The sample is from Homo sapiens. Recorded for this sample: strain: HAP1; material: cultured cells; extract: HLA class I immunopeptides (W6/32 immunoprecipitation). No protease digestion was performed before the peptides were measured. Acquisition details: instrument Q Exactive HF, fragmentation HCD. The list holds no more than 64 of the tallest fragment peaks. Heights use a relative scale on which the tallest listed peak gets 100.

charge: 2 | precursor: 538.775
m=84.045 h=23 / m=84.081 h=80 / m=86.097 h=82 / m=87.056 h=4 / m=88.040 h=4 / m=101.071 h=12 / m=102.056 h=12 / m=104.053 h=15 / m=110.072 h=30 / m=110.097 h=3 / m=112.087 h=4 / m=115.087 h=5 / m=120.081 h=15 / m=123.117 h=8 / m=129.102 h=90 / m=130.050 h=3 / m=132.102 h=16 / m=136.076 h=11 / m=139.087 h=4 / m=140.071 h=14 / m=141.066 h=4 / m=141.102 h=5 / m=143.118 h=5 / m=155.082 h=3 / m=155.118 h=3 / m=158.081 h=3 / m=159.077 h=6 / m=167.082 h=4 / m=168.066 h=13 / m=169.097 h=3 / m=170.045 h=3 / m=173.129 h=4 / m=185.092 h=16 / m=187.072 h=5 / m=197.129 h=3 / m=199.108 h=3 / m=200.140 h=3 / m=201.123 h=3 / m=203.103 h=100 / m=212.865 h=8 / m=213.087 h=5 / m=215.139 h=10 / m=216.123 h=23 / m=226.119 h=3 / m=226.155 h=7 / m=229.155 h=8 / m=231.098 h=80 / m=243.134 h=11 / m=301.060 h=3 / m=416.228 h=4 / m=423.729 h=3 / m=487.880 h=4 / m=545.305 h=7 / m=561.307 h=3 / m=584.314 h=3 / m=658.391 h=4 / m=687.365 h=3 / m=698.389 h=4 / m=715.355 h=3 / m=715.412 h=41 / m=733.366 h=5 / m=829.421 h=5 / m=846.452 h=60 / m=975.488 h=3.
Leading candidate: TEMGLREQL
Assignment confidence: 99%
Modifications: none; Calculated mass: 1075.5332 Da; Source protein: Protein FAM199X (FAM199X, Q6PEV8); Protein positions: 202-210; Species: Homo sapiens; Residues whose order the peaks leave open: R6-Q8
Peak identities:
m=84.045 h=23 <imm. E-H2O> / m=84.081 h=80 <unassigned> / m=86.097 h=82 <imm. L/I> / m=87.056 h=4 <unassigned> / m=88.040 h=4 <unassigned> / m=101.071 h=12 <imm. Q> / m=102.056 h=12 <imm. E> / m=104.053 h=15 <imm. M> / m=110.072 h=30 <unassigned> / m=110.097 h=3 <unassigned> / m=112.087 h=4 <imm. R-NH3> / m=115.087 h=5 <unassigned> / m=120.081 h=15 <unassigned> / m=123.117 h=8 <unassigned> / m=129.102 h=90 <unassigned> / m=130.050 h=3 <unassigned> / m=132.102 h=16 <y1> / m=136.076 h=11 <unassigned> / m=139.087 h=4 <unassigned> / m=140.071 h=14 <unassigned> / m=141.066 h=4 <unassigned> / m=141.102 h=5 <unassigned> / m=143.118 h=5 <unassigned> / m=155.082 h=3 <unassigned> / m=155.118 h=3 <unassigned> / m=158.081 h=3 <unassigned> / m=159.077 h=6 <unassigned> / m=167.082 h=4 <unassigned> / m=168.066 h=13 <unassigned> / m=169.097 h=3 <unassigned> / m=170.045 h=3 <unassigned> / m=173.129 h=4 <unassigned> / m=185.092 h=16 <unassigned> / m=187.072 h=5 <unassigned> / m=197.129 h=3 <unassigned> / m=199.108 h=3 <unassigned> / m=200.140 h=3 <unassigned> / m=201.123 h=3 <unassigned> / m=203.103 h=100 <a2> / m=212.865 h=8 <unassigned> / m=213.087 h=5 <b2-H2O> / m=215.139 h=10 <unassigned> / m=216.123 h=23 <unassigned> / m=226.119 h=3 <unassigned> / m=226.155 h=7 <unassigned> / m=229.155 h=8 <unassigned> / m=231.098 h=80 <b2> / m=243.134 h=11 <y2-NH3> / m=301.060 h=3 <unassigned> / m=416.228 h=4 <unassigned> / m=423.729 h=3 <y7++> / m=487.880 h=4 <unassigned> / m=545.305 h=7 <y4> / m=561.307 h=3 <unassigned> / m=584.314 h=3 <unassigned> / m=658.391 h=4 <y5> / m=687.365 h=3 <unassigned> / m=698.389 h=4 <y6-NH3> / m=715.355 h=3 <unassigned> / m=715.412 h=41 <y6> / m=733.366 h=5 <unassigned> / m=829.421 h=5 <y7-NH3> / m=846.452 h=60 <y7> / m=975.488 h=3 <y8>.